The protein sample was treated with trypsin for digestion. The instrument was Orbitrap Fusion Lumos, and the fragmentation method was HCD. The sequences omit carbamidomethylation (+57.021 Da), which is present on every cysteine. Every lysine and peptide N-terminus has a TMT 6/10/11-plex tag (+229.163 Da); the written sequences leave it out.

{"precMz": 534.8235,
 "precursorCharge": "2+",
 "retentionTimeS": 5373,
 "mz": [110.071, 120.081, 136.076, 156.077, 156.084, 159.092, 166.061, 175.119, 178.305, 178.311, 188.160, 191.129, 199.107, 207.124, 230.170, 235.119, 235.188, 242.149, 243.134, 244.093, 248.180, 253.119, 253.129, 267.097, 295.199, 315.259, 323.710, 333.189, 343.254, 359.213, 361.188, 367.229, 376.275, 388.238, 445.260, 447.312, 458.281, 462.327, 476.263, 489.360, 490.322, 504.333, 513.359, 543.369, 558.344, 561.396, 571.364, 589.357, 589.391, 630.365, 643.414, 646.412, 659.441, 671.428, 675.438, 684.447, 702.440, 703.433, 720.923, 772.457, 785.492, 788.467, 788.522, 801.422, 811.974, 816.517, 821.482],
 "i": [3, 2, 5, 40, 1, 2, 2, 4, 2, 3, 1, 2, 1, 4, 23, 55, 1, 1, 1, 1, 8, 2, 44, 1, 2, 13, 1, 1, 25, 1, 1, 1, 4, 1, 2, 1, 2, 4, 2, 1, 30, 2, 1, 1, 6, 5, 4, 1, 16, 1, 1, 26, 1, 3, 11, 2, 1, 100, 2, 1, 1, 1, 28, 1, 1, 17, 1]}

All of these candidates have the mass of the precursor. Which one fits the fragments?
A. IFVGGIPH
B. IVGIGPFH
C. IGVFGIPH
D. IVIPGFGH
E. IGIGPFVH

A. Count of matched b and y ions: 8 for A, 2 for B, 6 for C, 2 for D and 3 for E.

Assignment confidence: secure
Annotated peaks: 110.071 Imm-H, 120.081 Imm-F, 156.077 y1, 230.170 intact tag, 235.119 y2-H2O, 253.129 y2, 315.259 a1, 343.254 b1, 361.188 int FVGG, 462.327 a2, 490.322 b2, 561.396 a3, 589.391 b3, 646.412 b4, 675.438 a5, 703.433 b5, 788.522 a6, 816.517 b6